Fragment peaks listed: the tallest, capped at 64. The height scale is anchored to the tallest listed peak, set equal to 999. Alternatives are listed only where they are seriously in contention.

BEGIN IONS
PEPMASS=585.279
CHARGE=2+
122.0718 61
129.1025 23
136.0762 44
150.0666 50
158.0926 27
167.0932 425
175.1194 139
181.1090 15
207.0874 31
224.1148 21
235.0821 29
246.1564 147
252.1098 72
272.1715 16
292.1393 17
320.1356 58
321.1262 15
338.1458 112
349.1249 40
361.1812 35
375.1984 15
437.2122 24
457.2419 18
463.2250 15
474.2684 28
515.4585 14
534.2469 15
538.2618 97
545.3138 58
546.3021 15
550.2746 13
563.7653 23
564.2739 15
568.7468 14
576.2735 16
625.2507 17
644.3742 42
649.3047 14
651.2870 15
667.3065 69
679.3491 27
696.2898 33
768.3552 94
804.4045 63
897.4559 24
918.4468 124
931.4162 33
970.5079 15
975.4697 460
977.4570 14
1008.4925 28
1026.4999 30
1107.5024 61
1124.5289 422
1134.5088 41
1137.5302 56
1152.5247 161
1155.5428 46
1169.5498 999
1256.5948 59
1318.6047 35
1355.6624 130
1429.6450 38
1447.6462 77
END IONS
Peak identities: 158.09 is y1-NH3; 167.09 is a1; 175.12 is y1; 224.11 is a2; 252.11 is b2; 349.12 is b3-NH3; 361.18 is y3; 457.24 is y4-NH3; 474.27 is y4; 576.27 is parent-H2O++; 625.25 is b5; 644.37 is y6; 696.29 is b6; 804.40 is y7; 918.45 is y8; 975.47 is y9; 1169.55 is parent
Ranking:
1. H(cam)GNC(cam)VALGER (prob. 60%)
2. (cam)-HGNC(cam)VALGER (prob. 30%)
The site of the modification is ambiguous.
Protein: Uncharacterized protein (SMACR_01282, A0A8S8ZXI4); Taxon: Sordaria macrospora

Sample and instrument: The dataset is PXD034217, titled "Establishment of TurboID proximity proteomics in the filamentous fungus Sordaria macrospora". The sample analysed here came from Sordaria macrospora. The sample: material: mycelium; medium: Sordaria Westergaard's medium with 50 nM biotin and 40 mg/L arginine; time: 4 days growth; treatment: biotin boost 10 µM, 30 min; extract: biotin affinity purification (Strep-Tactin). Proteins were cut into peptides with trypsin. Source instrument: Q Exactive HF. The software merged each recognised isotope cluster into one peak at charge 1.